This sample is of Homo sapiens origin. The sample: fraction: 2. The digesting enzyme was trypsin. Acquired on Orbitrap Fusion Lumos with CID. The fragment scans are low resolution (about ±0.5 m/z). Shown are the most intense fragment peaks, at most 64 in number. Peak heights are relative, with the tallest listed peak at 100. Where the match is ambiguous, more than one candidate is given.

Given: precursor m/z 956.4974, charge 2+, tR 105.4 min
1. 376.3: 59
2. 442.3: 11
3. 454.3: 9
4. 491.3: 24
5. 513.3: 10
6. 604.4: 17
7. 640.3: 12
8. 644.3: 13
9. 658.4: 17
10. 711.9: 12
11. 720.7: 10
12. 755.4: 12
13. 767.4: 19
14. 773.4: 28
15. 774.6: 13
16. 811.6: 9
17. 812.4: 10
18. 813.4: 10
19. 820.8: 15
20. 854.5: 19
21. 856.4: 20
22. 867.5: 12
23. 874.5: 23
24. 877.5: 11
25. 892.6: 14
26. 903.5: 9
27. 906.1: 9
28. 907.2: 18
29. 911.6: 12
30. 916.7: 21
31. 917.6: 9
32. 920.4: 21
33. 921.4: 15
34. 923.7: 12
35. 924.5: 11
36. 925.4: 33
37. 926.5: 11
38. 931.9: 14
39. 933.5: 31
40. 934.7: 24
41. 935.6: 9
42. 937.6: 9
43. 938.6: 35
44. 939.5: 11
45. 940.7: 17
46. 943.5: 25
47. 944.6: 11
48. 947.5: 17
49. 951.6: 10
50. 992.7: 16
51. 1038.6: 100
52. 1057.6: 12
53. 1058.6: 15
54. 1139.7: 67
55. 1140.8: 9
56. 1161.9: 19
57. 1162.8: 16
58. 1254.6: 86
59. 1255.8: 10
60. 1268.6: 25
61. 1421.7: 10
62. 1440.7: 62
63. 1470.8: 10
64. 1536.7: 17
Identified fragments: 376.3 y1+ +K(tmt); 491.3 y2+ +D; 604.4 y3+ +I; 767.4 y4+ +Y; 854.5 y5+ +S; 951.6 y6+ +P; 1038.6 y7+ +S; 1139.7 y8+ +T; 1254.6 y9+ +D; 1440.7 y10+ +W; 877.5 y13++ +LSL; 906.1 y14++ +G; 658.4 b6+; 773.4 b7+ +D; 874.5 b8+ +T; 1058.6 b10+ +SP; 1421.7 b13+ +SYI; 1536.7 b14+ +D; 933.5 y6-H2O+; 454.3 b5-H2O+; 640.3 b6-H2O+; 755.4 b7-H2O+; 856.4 b8-H2O+; 943.5 b9-H2O+; 947.5 prec-H2O++; 944.6 b9-H2O+ iso1; 1140.8 y8+ iso1; 1255.8 y9+ iso1
Suggested sequence: TGLSLWDTSPSYIDK(tmt) (high, 99%)
Modified residues: a TMT 6/10/11-plex tag on K15; Molecular formula: C84[13C]4H135N18[15N]O28; Backbone bonds with an ion: 12 of 14; Protein match: Serine/threonine-protein kinase Chk1 (CHEK1, O14757); Species: Homo sapiens; Observed mass: 1910.980 Da